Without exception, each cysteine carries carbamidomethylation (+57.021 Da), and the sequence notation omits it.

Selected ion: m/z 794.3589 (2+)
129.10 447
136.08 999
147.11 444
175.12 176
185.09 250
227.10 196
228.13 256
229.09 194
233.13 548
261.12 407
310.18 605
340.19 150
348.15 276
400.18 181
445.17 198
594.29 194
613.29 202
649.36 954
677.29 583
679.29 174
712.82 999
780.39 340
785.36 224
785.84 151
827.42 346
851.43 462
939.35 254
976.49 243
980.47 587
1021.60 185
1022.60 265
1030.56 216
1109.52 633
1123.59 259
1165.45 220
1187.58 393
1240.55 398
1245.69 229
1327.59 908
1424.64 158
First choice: YPSMEEAMPEIYK 99%
Elemental formula: C71H106N14O23S2
Monoisotopic mass: 1586.6997 Da
Explained intensity: 71%
Bond coverage: 11 of 12
Precursor neutral mass: 1586.703 Da
Fragment ions: 129.10 y1-H2O, 136.08 imm. Y, 147.11 y1, 185.09 internal-PS, 227.10 internal-PE, 233.13 a2, 261.12 b2, 310.18 y2, 340.19 internal-PEI, 348.15 b3, 445.17 internal-PSME, 649.36 y5, 712.82 y12++, 780.39 y6, 785.84 prec-NH3++, 851.43 y7, 939.35 b8, 980.47 y8, 1109.52 y9, 1165.45 b10, 1240.55 y10, 1327.59 y11, 1424.64 y12

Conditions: Peptides were generated by digestion with trypsin. The measurements used Orbitrap Exploris 480 as the mass spectrometer and HCD for fragmentation.